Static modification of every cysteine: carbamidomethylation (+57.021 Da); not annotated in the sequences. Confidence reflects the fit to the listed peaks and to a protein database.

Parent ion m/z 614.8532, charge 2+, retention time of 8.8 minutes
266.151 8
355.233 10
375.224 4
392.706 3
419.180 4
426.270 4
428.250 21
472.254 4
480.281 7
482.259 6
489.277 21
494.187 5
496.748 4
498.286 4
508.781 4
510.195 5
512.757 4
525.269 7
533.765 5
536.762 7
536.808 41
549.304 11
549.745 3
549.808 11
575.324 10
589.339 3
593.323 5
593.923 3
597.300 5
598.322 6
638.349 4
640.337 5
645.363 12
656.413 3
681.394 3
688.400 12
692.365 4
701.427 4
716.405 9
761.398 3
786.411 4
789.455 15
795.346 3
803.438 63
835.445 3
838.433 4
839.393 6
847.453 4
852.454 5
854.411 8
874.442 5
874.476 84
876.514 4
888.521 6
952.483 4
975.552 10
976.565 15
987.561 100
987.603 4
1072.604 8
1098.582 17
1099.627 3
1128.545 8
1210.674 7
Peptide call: LQIASNLNISR (99%)
Modified residues: none
Chemical formula: C52H93N17O17
Explained intensity: 52%
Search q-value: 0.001
Protein's organism: Saccharomyces cerevisiae
Precursor neutral mass: 1227.692 Da
Residues whose order the peaks leave open: L1-Q2, N6-L7, N8-R11
Annotation:
- 489.28: y4
- 716.41: y6
- 803.44: y7
- 874.48: y8
- 987.56: y9
- 355.23: b3
- 426.27: b4
- 472.25: y4-NH3
- 786.41: y7-NH3
- 1098.58: y10-NH3
- 549.30: y10-H2O++
- 428.25: int LNIS
- 549.81: y10-H2O++ M+1

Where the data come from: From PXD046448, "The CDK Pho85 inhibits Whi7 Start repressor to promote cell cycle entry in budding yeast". The sample was prepared from Saccharomyces cerevisiae. Sample conditions: genotype: wild type. The proteins were cleaved with trypsin.